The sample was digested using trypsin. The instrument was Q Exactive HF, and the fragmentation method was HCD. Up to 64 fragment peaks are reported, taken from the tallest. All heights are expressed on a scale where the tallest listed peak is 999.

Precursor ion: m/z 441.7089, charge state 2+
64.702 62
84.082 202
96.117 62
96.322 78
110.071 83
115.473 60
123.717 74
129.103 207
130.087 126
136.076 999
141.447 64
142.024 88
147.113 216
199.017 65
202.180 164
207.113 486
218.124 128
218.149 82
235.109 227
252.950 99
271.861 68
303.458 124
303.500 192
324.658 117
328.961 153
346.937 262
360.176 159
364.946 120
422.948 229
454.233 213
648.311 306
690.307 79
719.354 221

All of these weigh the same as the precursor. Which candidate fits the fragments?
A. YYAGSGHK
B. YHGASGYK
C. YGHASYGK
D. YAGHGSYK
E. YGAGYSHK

Final answer: D, YAGHGSYK. A count of matched b and y ions gives 3 for A, 4 for B, 4 for C, 7 for D and 3 for E.

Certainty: 95%
Peaks accounted for:
- 147.11: y1+
- 454.23: y4+
- 648.31: y6+
- 324.66: y6++
- 719.35: y7+
- 360.18: y7++
- 235.11: b2+
- 129.10: y1-H2O+
- 130.09: y1-NH3+
- 207.11: a2+
- 84.08: imm. K-NH3
- 110.07: imm. H
- 136.08: imm. Y